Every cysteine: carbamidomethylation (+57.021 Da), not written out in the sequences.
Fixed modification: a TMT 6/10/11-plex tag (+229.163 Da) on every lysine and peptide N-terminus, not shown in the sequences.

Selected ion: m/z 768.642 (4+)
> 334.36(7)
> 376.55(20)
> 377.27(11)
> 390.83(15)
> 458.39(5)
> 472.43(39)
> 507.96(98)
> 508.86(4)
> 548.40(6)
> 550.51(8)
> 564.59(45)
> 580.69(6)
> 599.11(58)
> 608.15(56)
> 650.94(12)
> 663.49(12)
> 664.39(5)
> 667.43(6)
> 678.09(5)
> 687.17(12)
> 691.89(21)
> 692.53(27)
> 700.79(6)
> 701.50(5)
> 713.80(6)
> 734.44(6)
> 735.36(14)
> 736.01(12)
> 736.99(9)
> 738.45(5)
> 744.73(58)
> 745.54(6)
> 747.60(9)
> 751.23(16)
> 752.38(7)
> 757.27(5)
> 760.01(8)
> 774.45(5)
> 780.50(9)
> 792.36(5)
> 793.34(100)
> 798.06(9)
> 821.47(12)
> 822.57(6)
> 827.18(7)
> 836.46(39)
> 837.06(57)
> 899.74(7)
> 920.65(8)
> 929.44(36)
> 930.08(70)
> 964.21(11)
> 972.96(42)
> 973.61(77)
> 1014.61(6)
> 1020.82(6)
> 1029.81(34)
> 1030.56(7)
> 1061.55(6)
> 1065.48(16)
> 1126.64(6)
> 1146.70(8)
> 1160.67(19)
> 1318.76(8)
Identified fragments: 548.40: y(3) +GDK | 663.49: y(4) +S[Formyl] | 734.44: y(5) +A | 821.47: y(6) +S | 836.46: y(14)²⁺ | 929.44: y(15)²⁺ +W | 972.96: y(16)²⁺ +S | 1029.81: y(17)²⁺ +I | 1065.48: y(18)²⁺ +A | 1146.70: y(19)²⁺ +Y | 667.43: b(5) | 334.36: b(5)²⁺ | 780.50: b(6) +I | 390.83: b(6)²⁺ | 472.43: b(7)²⁺ +Y | 1014.61: b(8) +A | 507.96: b(8)²⁺ | 564.59: b(9)²⁺ +I | 608.15: b(10)²⁺ +S | 700.79: b(11)²⁺ +W | 751.23: b(19)³⁺ | 1030.56: y(8)-NH3 | 964.21: y(16)-H2O²⁺ | 1160.67: b(20)-H2O²⁺ | 687.17: y(11)²⁺ or y(17)³⁺ | 735.36: b(12)-H2O²⁺ or y(12)-H2O²⁺ | 744.73: y(12)²⁺ or b(12)²⁺ | 793.34: y(13)²⁺ or b(13)²⁺ | 664.39: y(4) M+1 | 822.57: y(6) M+1
Best hit: AHDGGIYAISWSPDSTHLLSAS[Formyl]GDK [medium, 75%] / AHDGGIYAISWSPDSTHLLS[Formyl]ASGDK [very low, 5%] / AHDGGIYAISWSPDS[Formyl]THLLSASGDK [very low, 5%]
The fragments leave the site open.
Protein: WD repeat-containing protein 1 (WDR1, O75083)
Protein positions: 232-256
Species: Homo sapiens

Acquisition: Sample from Homo sapiens. Sample conditions: run type: fraction series; strain: Jurkat; material: cells; health: T-cell acute lymphoblastic leukemia cell line; time: 4 hours; tmt channels: vehicle (DMSO) x3, ALV1 1 µM, ALV2 1 µM; fraction: 13. Proteins were proteolysed with trypsin. Acquisition: CID on Orbitrap Fusion Lumos. Expect fragment mass errors of up to 0.5 m/z.